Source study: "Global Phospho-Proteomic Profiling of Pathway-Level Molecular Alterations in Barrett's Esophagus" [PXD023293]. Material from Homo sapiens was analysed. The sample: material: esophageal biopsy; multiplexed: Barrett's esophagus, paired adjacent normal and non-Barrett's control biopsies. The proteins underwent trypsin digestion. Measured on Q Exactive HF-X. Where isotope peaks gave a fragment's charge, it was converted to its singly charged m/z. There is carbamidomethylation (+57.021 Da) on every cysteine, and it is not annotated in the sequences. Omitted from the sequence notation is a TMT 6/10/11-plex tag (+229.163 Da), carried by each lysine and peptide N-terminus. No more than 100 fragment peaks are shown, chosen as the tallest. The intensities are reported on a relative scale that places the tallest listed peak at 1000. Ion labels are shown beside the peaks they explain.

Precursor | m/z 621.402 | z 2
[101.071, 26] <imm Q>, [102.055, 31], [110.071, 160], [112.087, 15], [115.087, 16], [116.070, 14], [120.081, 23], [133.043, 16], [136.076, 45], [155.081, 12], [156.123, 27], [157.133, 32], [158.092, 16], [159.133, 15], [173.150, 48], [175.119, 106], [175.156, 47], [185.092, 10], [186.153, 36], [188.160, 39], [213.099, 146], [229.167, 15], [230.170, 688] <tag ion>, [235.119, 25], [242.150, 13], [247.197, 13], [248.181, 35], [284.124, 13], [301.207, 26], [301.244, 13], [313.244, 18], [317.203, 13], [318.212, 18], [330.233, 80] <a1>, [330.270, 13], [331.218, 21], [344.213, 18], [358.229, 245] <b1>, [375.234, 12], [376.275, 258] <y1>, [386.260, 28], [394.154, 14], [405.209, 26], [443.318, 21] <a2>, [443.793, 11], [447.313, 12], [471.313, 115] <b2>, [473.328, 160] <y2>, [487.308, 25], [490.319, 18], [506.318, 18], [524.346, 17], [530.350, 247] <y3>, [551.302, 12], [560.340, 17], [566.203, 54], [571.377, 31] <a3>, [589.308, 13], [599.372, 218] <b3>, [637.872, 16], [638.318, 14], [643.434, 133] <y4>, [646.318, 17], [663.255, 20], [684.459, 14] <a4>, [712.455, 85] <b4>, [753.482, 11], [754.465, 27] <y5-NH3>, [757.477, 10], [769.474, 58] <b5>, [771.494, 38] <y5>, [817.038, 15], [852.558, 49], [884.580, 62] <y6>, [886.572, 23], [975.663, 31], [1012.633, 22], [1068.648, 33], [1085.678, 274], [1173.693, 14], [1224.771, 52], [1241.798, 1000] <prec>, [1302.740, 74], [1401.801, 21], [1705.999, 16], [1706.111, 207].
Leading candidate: QLQLGPK
ID confidence: firm, 99%
Modifications: only the fixed ones
Intensity explained: 60%
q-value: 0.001
From protein: Synemin (SYNM, O15061)
Position in protein: 1264-1270
Observed mass: 1240.789 Da
Order not shown by the fragments: none